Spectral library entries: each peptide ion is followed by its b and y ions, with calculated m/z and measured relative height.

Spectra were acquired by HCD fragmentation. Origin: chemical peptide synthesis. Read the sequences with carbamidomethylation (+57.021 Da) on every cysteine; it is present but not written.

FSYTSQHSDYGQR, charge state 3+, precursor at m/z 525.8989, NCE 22
235.108 42 b2+
360.199 2 y3+
398.171 1 b3+
426.188 1 b7++
431.694 3 y7++
495.723 2 y8++
499.219 2 b4+
523.262 5 y4+
527.217 1 b9++
539.239 19 y9++
589.763 40 y10++
638.289 1 y5+
671.295 100 y11++
714.811 52 y12++
725.321 3 y6+
862.380 1 y7+

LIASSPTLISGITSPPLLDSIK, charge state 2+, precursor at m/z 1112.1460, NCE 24
147.113 2 y1+
227.175 7 b2+
260.197 2 y2+
298.213 6 b3+
347.229 8 y3+
385.245 3 b4+
462.256 13 y4+
472.277 11 b5+
569.329 2 b6+
575.340 8 y5+
670.377 14 b7+
783.461 28 b8+
785.477 7 y7+
876.511 39 y17++
882.529 100 y8+
896.545 28 b9+
920.027 9 y18++
963.543 9 y19++
969.562 34 y9+
983.577 10 b10+
999.062 13 y20++
1040.599 7 b11+
1070.609 63 y10+
1153.683 15 b12+
1183.693 14 y11+
1240.715 39 y12+
1254.730 9 b13+
1327.747 88 y13+
1341.762 15 b14+
1440.831 42 y14+
1553.915 6 y15+
1648.952 2 b17+
1654.963 2 y16+
1752.015 25 y17+
1762.036 1 b18+
1839.047 3 y18+